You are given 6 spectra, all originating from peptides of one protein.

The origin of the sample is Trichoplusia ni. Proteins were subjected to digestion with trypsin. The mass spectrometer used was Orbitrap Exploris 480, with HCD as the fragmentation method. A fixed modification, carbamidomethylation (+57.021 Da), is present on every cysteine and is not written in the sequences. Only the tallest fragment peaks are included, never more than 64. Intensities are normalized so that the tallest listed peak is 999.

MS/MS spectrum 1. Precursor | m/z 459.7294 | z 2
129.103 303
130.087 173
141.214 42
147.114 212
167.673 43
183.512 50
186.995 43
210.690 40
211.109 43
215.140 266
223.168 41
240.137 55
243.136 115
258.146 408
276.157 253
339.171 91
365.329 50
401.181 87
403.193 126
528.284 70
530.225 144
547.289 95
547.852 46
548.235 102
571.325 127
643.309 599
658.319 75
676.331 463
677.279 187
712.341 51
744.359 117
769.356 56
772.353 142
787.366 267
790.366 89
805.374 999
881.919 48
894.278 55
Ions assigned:
147.114	y1 +K
276.157	y2 +E
547.289	y4 +RD
676.331	y5 +E
805.374	y6 +E
403.193	y6(2+)
243.136	b2 +IE
528.284	b4 +ER
643.309	b5 +D
772.353	b6 +E
129.103	y1-H2O
130.087	y1-NH3
258.146	y2-H2O
658.319	y5-H2O
787.366	y6-H2O
215.140	a2
744.359	a6
401.181	int ERD
530.225	int EERD
Top hit: IEERDEK - confident, 99%

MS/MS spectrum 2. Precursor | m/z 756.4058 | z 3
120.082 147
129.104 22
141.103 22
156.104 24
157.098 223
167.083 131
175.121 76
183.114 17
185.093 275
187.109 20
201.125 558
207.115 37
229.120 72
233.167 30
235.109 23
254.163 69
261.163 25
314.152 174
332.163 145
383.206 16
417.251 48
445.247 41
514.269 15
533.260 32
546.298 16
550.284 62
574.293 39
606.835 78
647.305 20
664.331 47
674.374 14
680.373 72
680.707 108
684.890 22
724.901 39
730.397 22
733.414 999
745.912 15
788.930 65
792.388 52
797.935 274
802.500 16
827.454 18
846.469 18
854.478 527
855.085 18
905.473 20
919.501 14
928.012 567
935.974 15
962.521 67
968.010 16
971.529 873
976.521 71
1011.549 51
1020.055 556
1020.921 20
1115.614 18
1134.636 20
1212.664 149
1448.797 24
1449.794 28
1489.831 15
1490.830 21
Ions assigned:
175.121	y1 +R
550.284	y4 +PFM
664.331	y5 +N
792.388	y6 +Q
905.473	y7 +I
1115.614	y9 +PL
1212.664	y10 +P
606.835	y10(2+)
684.890	y11(2+) +R
733.414	y12(2+) +P
797.935	y13(2+) +E
854.478	y14(2+) +I
928.012	y15(2+) +F
971.529	y16(2+) +S
1020.055	y17(2+) +P
680.373	y17(3+)
229.120	b2 +DI
533.260	y4-NH3
647.305	y5-NH3
1448.797	y12-NH3
724.901	y12-NH3(2+)
788.930	y13-H2O(2+)
919.501	y15-NH3(2+)
962.521	y16-H2O(2+)
1011.549	y17-NH3(2+)
201.125	a2
157.098	int PS-CO
167.083	int PS-H2O
185.093	int PS
207.115	int SF-CO
233.167	int FI-CO
235.109	int SF
254.163	int PR
261.163	int FI
314.152	int PSF-H2O
332.163	int PSF
383.206	int EPR
445.247	int IPSF
574.293	int PSFIE
120.082	imm(F)
680.707	y17(3+) M+1
1449.794	y12-NH3 M+1
Top hit: DIPSFIEPRPPLIQNPFMR - confident, 99%

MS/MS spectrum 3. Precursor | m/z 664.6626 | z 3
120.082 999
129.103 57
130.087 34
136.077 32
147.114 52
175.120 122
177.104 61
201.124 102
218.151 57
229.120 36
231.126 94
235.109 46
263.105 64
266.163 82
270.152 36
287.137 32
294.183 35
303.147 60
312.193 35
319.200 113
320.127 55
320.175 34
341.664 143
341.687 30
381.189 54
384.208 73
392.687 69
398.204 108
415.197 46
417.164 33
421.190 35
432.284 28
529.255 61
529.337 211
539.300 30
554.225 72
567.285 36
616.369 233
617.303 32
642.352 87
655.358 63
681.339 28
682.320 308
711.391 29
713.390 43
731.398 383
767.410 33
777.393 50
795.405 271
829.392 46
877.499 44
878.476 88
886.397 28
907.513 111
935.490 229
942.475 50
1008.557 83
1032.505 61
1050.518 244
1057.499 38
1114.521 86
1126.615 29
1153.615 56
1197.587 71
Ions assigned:
147.114	y1 +K
218.151	y2 +A
319.200	y3 +T
432.284	y4 +L
529.337	y5 +P
616.369	y6 +S
731.398	y7 +D
878.476	y8 +F
935.490	y9 +G
1050.518	y10 +D
1197.587	y11 +F
266.163	b2 +KH
381.189	b3 +N[Deamidated]
682.320	b6 +SVD
341.664	b6(2+)
795.405	b7 +I
398.204	b7(2+)
942.475	b8 +F
1057.499	b9 +D
529.255	b9(2+)
1114.521	b10 +G
129.103	y1-H2O
130.087	y1-NH3
201.124	y2-NH3
713.390	y7-H2O
1032.505	y10-H2O
777.393	b7-H2O
767.410	a7
229.120	int DI
235.109	int FD-CO
263.105	int FD
294.183	int PLT-H2O
312.193	int PLT
320.127	int FDG
417.164	int N[Deamidated]SVD
120.082	imm(F)
Top hit: KHN[Deamidated]SVDIFDGFDSPLTAK - confident, 98%

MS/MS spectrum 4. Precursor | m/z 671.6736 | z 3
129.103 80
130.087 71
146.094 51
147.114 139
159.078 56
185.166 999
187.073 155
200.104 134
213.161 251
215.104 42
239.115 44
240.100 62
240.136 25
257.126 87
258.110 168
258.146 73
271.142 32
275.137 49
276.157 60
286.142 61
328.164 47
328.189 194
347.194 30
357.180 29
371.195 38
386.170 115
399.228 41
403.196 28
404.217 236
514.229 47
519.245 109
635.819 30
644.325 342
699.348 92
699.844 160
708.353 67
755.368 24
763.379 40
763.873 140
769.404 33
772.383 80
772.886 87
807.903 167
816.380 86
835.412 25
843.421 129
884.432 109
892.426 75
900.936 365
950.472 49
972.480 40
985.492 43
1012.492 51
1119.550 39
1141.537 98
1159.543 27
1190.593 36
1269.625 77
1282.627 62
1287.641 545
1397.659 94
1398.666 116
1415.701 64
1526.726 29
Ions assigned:
147.114	y1 +K
276.157	y2 +E
347.194	y3 +A
404.217	y4 +G
519.245	y5 +N[Deamidated]
816.380	y8 +PAE
972.480	y9 +R
1119.550	y10 +F
1190.593	y11 +A
1287.641	y12 +P
644.325	y12(2+)
1415.701	y13 +Q
708.353	y13(2+)
772.383	y14(2+) +Q
807.903	y15(2+) +A
843.421	y16(2+) +A
900.936	y17(2+) +D
950.472	y18(2+) +V
213.161	b2 +LV
328.189	b3 +D
399.228	b4 +A
129.103	y1-H2O
130.087	y1-NH3
258.146	y2-H2O
1269.625	y12-H2O
1398.666	y13-NH3
699.348	y13-H2O(2+)
699.844	y13-NH3(2+)
1526.726	y14-NH3
763.379	y14-H2O(2+)
763.873	y14-NH3(2+)
892.426	y17-NH3(2+)
185.166	a2
159.078	int DA-CO
187.073	int DA
200.104	int AQ
215.104	int VD
257.126	int QQ
258.110	int DAA
271.142	int AAQ
286.142	int VDA
328.164	int AQQ
357.180	int VDAA
386.170	int DAAQ
772.886	y14(2+) M+1
Top hit: LVDAAQQPAFRPAEN[Deamidated]GAEK - confident, 99%

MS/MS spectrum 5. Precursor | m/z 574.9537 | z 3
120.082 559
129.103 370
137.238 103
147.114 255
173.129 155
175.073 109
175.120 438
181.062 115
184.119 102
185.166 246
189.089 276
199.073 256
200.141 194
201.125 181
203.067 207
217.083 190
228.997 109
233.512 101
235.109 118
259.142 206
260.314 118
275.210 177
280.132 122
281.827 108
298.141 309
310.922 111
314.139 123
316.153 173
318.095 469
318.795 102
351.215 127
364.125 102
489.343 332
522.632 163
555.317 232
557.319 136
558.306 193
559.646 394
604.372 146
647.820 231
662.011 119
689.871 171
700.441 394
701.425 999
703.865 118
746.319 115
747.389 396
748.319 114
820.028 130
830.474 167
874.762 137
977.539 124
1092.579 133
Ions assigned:
147.114	y1 +K
275.210	y2 +K
489.343	y4 +TI
604.372	y5 +N[Deamidated]
701.425	y6 +P
351.215	y6(2+)
830.474	y7 +E
977.539	y8 +F
647.820	y11(2+) +SDD
217.083	b2 +ES
316.153	b3 +V
746.319	b7
129.103	y1-H2O
199.073	b2-H2O
298.141	b3-H2O
189.089	a2
314.139	int PN[Deamidated]T
318.095	int SDD
555.317	int PN[Deamidated]TIK
120.082	imm(F)
Top hit: ESVISDDFEPN[Deamidated]TIKK - confident, 99%

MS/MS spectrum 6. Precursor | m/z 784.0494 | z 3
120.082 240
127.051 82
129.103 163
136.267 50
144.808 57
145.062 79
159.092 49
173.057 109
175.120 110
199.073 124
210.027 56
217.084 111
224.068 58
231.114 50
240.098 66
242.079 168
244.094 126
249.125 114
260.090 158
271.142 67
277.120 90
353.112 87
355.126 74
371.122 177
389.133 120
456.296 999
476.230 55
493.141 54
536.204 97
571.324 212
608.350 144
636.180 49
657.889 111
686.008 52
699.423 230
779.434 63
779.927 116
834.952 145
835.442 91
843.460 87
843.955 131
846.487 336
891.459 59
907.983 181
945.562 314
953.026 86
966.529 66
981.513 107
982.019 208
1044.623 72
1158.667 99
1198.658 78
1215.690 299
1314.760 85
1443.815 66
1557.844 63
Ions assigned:
175.120	y1 +R
456.296	y4 +PIA
571.324	y5 +D
699.423	y6 +K
846.487	y7 +F
945.562	y8 +V
1044.623	y9 +V
1158.667	y10 +N
1215.690	y11 +G
608.350	y11(2+)
1314.760	y12 +V
657.889	y12(2+)
1443.815	y13 +E
1557.844	y14 +N
779.434	y14(2+)
843.460	y15(2+) +Q
907.983	y16(2+) +E
981.513	y17(2+) +F
173.057	b2 +N[Deamidated]G
260.090	b3 +S
389.133	b4 +E
536.204	b5 +F
1198.658	y11-NH3
834.952	y15-NH3(2+)
242.079	b3-H2O
371.122	b4-H2O
145.062	a2
199.073	int SE-H2O
217.084	int SE
244.094	int NE
249.125	int EF-CO
271.142	int VGN
277.120	int EF
120.082	imm(F)
843.955	y15(2+) M+1
982.019	y17(2+) M+1
Top hit: N[Deamidated]GSEFEQNEVGNVVFKDPIAR - confident, 98%

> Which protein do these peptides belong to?
Kinesin-like protein KIF20B isoform X1 (LOC113499871, A0A7E5W7P1).

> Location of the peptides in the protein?
DIPSFIEPRPPLIQNPFMR (15-33), LVDAAQQPAFRPAENGAEK (174-192), IEERDEK (607-613), NGSEFEQNEVGNVVFKDPIAR (813-833), ESVISDDFEPNTIKK (1116-1130), KHNSVDIFDGFDSPLTAK (1153-1170).

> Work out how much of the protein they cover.
The protein has 1462 residues and they cover 99 of them (7%).